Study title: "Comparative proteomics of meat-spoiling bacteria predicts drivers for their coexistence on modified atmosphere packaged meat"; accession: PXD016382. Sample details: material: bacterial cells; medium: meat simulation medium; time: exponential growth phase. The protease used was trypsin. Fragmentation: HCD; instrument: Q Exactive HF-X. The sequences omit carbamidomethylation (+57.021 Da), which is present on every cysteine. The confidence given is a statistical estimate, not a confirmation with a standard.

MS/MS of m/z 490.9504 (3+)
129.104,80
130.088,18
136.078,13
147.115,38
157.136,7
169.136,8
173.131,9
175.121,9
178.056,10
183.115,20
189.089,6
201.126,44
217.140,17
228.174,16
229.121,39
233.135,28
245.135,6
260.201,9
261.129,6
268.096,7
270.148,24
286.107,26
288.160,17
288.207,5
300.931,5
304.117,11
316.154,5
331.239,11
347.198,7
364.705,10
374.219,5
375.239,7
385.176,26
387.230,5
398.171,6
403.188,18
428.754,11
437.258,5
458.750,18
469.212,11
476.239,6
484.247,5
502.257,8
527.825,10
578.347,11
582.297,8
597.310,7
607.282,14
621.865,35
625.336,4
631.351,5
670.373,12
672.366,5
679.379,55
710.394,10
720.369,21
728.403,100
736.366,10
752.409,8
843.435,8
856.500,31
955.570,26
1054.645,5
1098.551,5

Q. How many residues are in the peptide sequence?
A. Peptide length = 14 residues.

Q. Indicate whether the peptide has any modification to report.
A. Yes; deamidation on N2.

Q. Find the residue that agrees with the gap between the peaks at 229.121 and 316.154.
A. Observed difference: 87.033. Matching residue: serine (S). Residue mass: 87.032.

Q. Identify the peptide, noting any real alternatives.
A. IN(deam)STVVKPANDAIK
Estimated confidence: 0.99
Also possible: none in contention

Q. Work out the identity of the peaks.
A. {"129.104": "y1-H2O", "130.088": "y1-NH3", "147.115": "y1", "189.089": "internal ST", "201.126": "a2", "228.174": "internal VK", "229.121": "b2", "260.201": "y2", "286.107": "internal N(deam)ST-H2O", "288.160": "a3", "304.117": "internal N(deam)ST", "316.154": "b3", "331.239": "y3", "364.705": "y7(2+)", "387.230": "internal STVV", "398.171": "internal PAND", "403.188": "internal N(deam)STV", "428.754": "y8(2+)", "469.212": "internal PANDA", "527.825": "y10(2+)", "578.347": "y11(2+)", "582.297": "internal PANDAI", "621.865": "y12(2+)", "631.351": "y6", "670.373": "y13-H2O(2+)", "679.379": "y13(2+)", "710.394": "y7-H2O", "728.403": "y7", "856.500": "y8", "955.570": "y9", "1054.645": "y10"}

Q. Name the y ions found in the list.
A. y1, y2, y3, y6, y7, y8, y9, y10, y11, y12 and y13.

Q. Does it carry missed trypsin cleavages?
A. Missed cleavages: none.

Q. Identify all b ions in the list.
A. b2 and b3.